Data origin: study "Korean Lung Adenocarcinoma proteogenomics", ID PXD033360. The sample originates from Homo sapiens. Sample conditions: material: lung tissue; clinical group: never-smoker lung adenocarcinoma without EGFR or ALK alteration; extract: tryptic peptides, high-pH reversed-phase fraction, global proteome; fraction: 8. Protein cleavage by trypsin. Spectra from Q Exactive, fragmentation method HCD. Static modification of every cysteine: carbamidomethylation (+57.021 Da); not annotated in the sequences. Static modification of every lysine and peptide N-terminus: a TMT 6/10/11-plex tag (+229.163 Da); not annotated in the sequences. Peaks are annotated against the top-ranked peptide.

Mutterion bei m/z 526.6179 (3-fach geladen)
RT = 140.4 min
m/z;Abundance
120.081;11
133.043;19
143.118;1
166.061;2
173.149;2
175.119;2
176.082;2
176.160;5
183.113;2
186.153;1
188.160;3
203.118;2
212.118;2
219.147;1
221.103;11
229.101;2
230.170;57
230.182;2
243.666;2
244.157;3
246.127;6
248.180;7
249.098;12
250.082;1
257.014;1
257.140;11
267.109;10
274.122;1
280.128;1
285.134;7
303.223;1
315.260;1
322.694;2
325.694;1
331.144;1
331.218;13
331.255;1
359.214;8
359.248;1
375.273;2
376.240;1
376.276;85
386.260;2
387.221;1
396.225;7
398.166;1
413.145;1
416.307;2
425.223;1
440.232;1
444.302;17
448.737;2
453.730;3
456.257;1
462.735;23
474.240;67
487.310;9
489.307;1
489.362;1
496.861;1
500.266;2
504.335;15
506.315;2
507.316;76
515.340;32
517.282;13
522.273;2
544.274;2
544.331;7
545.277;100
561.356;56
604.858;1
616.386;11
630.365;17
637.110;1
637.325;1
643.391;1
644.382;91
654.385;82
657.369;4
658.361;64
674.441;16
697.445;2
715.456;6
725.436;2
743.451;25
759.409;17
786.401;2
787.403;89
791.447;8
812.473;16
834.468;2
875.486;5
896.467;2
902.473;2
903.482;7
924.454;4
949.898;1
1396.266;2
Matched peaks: y1 +K at 376.276 | y2 +M at 507.316 | y3 +F at 654.385 | y4 +H at 791.447 | y4^2+ at 396.225 | b1 +E at 359.214 | b2 +D at 474.240 | b3 +A at 545.277 | b4 +I at 658.361 | b5 +E at 787.403 | b6 +H at 924.454 | b6^2+ at 462.735 | y1-NH3 at 359.248 | y2-H2O at 489.307 | y5-H2O at 902.473 | b6-H2O^2+ at 453.730 | a1 at 331.218 | a4 at 630.365 | a5 at 759.409 | a6 at 896.467 | int. EH-H2O at 249.098 | int. HF-CO at 257.140 | int. EH at 267.109 | int. HF at 285.134 | Imm-F at 120.081 | whole tag at 230.170
Best candidate: EDAIEHFMK, firm
Calculated mass: 1576.8325 Da
Bonds covered: 8 of 8
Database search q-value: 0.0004
Protein's organism: Homo sapiens
Neutral mass: 1576.832 Da
Probable second peptide in the scan: TLAEVCLGQK/3 at m/z 526.31, with b2 at 444.302 | y2 at 504.335 | b3 at 515.340 | y3 at 561.356 | b4 at 644.382 | y4 at 674.441 | b5 at 743.451 | y5 at 834.468 | b6 at 903.482